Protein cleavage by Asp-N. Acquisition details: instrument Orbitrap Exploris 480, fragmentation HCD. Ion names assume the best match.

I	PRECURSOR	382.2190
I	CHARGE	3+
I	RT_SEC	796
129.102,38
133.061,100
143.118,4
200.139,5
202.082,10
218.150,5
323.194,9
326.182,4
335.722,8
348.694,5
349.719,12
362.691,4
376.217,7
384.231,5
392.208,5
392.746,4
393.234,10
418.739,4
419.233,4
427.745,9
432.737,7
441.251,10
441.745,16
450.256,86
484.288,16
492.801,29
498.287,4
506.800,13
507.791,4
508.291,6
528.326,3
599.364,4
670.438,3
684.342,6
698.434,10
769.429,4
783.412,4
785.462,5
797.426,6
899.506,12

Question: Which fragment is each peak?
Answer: [(133.061, "y1"), (200.139, "internal KA"), (202.082, "internal SN"), (349.719, "b6++"), (376.217, "p-H2O+++"), (384.231, "b7-H2O++"), (393.234, "b7++"), (441.251, "b8-H2O++"), (441.745, "b8-NH3++"), (450.256, "b8++"), (498.287, "b9-NH3++"), (506.800, "b9++"), (528.326, "b4"), (599.364, "b5"), (670.438, "a6"), (698.434, "b6"), (785.462, "b7"), (899.506, "b8")]

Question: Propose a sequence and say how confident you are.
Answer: DRKKAVSNIN
Probability: 99%

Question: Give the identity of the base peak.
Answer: m/z: 133.061 | Ion: y1 | Description: the last residue (N), charge 1+

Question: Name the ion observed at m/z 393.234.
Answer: Ion b7++ is the peak at m/z 393.234: the first 7 residues (DRKKAVS), charge 2+.

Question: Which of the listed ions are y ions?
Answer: y1.

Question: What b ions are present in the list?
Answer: b4, b5, b6, b7, b8 and b9.